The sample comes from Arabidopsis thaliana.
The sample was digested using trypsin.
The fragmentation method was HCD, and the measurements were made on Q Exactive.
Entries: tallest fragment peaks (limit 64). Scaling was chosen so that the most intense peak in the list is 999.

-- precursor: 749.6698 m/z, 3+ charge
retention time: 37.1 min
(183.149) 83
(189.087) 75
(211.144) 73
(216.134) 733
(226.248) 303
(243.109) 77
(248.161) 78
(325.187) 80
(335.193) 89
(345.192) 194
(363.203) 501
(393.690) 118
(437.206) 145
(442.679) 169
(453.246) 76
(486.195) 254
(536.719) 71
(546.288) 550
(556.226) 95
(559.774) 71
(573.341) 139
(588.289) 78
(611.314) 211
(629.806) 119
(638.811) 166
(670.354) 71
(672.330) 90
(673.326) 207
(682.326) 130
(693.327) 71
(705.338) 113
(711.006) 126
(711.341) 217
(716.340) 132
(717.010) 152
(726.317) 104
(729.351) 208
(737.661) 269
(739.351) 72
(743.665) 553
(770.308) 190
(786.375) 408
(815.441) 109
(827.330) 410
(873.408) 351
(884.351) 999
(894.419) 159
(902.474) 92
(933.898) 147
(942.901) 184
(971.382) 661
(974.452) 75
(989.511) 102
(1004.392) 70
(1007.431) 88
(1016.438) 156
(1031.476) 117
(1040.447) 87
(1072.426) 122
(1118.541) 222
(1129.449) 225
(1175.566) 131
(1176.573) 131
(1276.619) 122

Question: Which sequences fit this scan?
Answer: SKFPLNQSSEGTSGGGS[+79.9663]PNSTK
Conf.: near certain

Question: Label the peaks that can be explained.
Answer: [(183.149, "int(PL-CO)"), (189.087, "int(TS)"), (211.144, "int(PL)"), (216.134, "b_2"), (243.109, "int(NQ)"), (248.161, "y_2"), (325.187, "int(PLN)"), (335.193, "y_3"), (345.192, "b_3-H2O"), (363.203, "b_3"), (393.690, "y_9-H3PO4^2"), (437.206, "y_10-H3PO4^2"), (442.679, "y_9^2"), (453.246, "int(PLNQ)"), (486.195, "y_10^2"), (536.719, "y_11^2"), (546.288, "y_5"), (556.226, "y_12-H2O^2"), (559.774, "b_10^2"), (573.341, "b_5"), (588.289, "b_11^2"), (629.806, "b_12-H2O^2"), (638.811, "b_12^2"), (670.354, "b_6-NH3"), (672.330, "y_7-H3PO4"), (673.326, "b_13-H2O^2"), (682.326, "b_13^2"), (717.010, "precursor-H3PO4^3"), (729.351, "y_8-H3PO4"), (739.351, "b_15^2"), (743.665, "precursor-H2O^3"), (770.308, "y_7"), (786.375, "y_9-H3PO4"), (815.441, "b_7"), (827.330, "y_8"), (873.408, "y_10-H3PO4"), (884.351, "y_9"), (902.474, "b_8"), (933.898, "y_19-H2O^2"), (942.901, "y_19^2"), (971.382, "y_10"), (974.452, "y_11-H3PO4"), (989.511, "b_9"), (1007.431, "y_20-H2O^2"), (1016.438, "y_20^2"), (1031.476, "y_12-H3PO4"), (1072.426, "y_11"), (1118.541, "b_10"), (1129.449, "y_12"), (1175.566, "b_11"), (1176.573, "b_11 13C"), (1276.619, "b_12")]

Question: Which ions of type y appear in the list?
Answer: y2, y3, y5, y7, y8, y9, y10, y11, y12, y19 and y20.